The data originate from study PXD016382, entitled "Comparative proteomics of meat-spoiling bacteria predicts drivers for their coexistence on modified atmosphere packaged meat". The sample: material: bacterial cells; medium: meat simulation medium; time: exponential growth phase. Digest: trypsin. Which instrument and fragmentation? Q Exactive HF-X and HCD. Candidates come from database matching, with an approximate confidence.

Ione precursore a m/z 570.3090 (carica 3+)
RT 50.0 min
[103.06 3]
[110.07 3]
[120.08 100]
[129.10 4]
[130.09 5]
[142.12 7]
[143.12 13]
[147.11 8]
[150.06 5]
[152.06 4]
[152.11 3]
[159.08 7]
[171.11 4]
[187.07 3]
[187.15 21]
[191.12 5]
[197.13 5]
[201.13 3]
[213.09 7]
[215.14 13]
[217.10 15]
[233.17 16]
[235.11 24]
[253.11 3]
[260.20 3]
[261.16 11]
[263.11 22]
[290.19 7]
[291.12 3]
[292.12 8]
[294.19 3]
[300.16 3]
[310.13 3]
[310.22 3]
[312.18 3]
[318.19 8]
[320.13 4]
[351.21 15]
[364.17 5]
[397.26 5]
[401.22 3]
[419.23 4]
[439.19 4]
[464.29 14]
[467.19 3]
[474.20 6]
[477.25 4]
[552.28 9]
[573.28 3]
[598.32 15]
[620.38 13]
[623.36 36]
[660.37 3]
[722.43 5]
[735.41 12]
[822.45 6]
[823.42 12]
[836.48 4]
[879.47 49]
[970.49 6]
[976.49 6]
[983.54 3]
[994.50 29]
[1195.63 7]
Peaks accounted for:
y1+ 147.11
y2+ 260.20
y3+ 397.26
y5+ 623.36
y5++ 312.18
y6+ 722.43
y7+ 836.48
y8+ 983.54
y10+ 1195.63
y10++ 598.32
b2+ 215.14
y1-H2O+ 129.10
y1-NH3+ 130.09
b2-H2O+ 197.13
b3-H2O+ 310.22
a2+ 187.15
int(LGE) 300.16
int(PEH) 364.17
int(PDFN) 474.20
int(PEHI) 477.25
int(PDFNV) 573.28
H immonium 110.07
F immonium 120.08
Leading candidate: LTLGEPDFNVPEHIK
Estimated probability: 99%
Modifications: none
Mass error: +12.8 ppm
Matched intensity: 41%
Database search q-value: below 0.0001
Order not shown by the fragments: L1-T2, L3-E5, P6-D7, P11-E12
Probably mixed in: FDGSDGVLGFK (2+, m/z 571.29): b2+ 263.11, y2+ 294.19, b3+ 320.13, y3+ 351.21, y4+ 464.29, y6+ 620.38, y7+ 735.41, y8+ 822.45, y9+ 879.47, y10+ 994.50